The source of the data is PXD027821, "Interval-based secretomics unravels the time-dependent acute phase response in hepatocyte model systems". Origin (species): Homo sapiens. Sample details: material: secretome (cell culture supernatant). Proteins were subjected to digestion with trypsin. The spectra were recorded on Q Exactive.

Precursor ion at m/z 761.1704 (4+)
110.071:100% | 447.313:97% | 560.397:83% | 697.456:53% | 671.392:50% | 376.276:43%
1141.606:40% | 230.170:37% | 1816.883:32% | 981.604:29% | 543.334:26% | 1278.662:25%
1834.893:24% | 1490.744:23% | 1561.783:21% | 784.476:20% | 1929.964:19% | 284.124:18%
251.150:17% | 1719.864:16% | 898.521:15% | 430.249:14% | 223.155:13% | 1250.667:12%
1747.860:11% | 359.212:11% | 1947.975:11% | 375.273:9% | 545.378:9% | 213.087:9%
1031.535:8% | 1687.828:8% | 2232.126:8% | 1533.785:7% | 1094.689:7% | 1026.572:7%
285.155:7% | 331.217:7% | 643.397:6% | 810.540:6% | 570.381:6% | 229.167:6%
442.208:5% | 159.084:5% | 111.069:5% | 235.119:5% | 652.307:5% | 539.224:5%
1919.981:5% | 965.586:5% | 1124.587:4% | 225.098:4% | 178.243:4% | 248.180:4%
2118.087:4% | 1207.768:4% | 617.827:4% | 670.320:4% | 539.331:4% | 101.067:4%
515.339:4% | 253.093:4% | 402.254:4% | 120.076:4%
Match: [TMT6plex]-EALQINQDHPDAWSLIGNLHLAK[TMT6plex] (99%)
PTMs: a TMT 6/10/11-plex tag on the N-terminus and a TMT 6/10/11-plex tag on K23
Explained intensity: 91%
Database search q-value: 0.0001
Protein match: RNA polymerase-associated protein CTR9 homolog (CTR9, Q6PD62)
Measured neutral mass: 3040.652 Da
Residues the ladder does not order: P10-D11
Peaks accounted for: imm(H) = 110.071, PD internal = 213.087, LH-CO internal = 223.155, DH-CO internal = 225.098, tag ion = 230.170, HP internal = 235.119, LH internal = 251.150, DH internal = 253.093, PDA internal = 284.124, IGN internal = 285.155, a_1 = 331.217, b_1 = 359.212, y_1 = 376.276, a_2 = 402.254, b_2 = 430.249, y_2 = 447.313, a_3 = 515.339, y_8-NH3²⁺ = 539.331, b_3 = 543.334, y_3 = 560.397, a_4 = 643.397, PDAWSL internal = 670.320, b_4 = 671.392, y_4 = 697.456, b_5 = 784.476, y_5 = 810.540, b_6 = 898.521, y_7 = 981.604, b_7 = 1026.572, y_8 = 1094.689, b_8-NH3 = 1124.587, b_8 = 1141.606, y_9 = 1207.768, a_9 = 1250.667, b_9 = 1278.662, b_11 = 1490.744, a_12 = 1533.785, b_12 = 1561.783, a_13 = 1719.864, b_13 = 1747.860, b_14-H2O = 1816.883, b_14 = 1834.893, a_15 = 1919.981, b_15-H2O = 1929.964, b_15 = 1947.975, b_17 = 2118.087, b_18 = 2232.126